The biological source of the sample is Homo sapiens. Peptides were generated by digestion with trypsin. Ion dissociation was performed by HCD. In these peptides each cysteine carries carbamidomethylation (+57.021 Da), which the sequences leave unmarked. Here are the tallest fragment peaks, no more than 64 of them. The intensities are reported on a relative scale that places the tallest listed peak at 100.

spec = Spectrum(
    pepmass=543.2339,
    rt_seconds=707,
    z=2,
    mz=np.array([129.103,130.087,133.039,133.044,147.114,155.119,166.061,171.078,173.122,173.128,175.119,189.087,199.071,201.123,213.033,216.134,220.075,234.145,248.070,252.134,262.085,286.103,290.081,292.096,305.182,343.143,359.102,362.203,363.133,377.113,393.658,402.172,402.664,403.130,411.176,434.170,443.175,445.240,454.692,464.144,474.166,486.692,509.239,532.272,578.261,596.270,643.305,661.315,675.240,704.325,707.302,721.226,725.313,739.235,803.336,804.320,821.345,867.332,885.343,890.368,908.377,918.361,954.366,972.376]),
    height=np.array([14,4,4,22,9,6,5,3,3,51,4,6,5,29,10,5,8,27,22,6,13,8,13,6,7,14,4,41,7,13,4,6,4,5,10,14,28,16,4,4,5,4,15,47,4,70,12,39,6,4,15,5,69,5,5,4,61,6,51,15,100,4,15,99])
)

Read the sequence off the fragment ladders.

With a charge of 2+, the precursor at m/z 543.2339 amounts to 1084.453 Da as a neutral molecule.

y ions in order from the C-terminus, measured from water plus a proton (19.018):
y1 147.114: +128.096 = K
y2 234.145: +87.031 = S
y3 305.182: +71.037 = A
y4 362.203: +57.021 = G
y5 509.239: +147.036 = M(+15.99)
y6 596.270: +87.031 = S
y7 725.313: +129.043 = E
y8 885.343: +160.030 = C(+57.02)
y9 972.376: +87.033 = S
What remains between the final y ion and the whole peptide (MH+)? 113.08 = L/I

The match is the peptide ISCESM(+15.99)GASK. Its calculated mass is 1084.453 Da. Note that the steps do not separate L from I.

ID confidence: 99%
Fragment assignments:
908.377 → y9-CH4SO
972.376 → y9
596.270 → y6
725.313 → y7
821.345 → y8-CH4SO
173.128 → a2
885.343 → y8
532.272 → y6-CH4SO
362.203 → y4
661.315 → y7-CH4SO
201.123 → b2
443.175 → y8++
234.145 → y2
248.070 → int SC
133.044 → Imm-C(cam)
445.240 → y5-CH4SO
707.302 → y7-H2O
509.239 → y5
954.366 → y9-H2O
129.103 → y1-H2O
434.170 → y8-H2O++
343.143 → b3-H2O
377.113 → int SCE
262.085 → int CE-CO
290.081 → int CE
411.176 → y8-CH4SO++
147.114 → y1
220.075 → int SC-CO
305.182 → y3
363.133 → int SM(+15.99)GA
292.096 → int SM(+15.99)G
867.332 → y8-H2O
216.134 → y2-H2O
359.102 → int SCE-H2O
486.692 → y9++
578.261 → y6-H2O
130.087 → y1-NH3
454.692 → y9-CH4SO++
464.144 → int SCES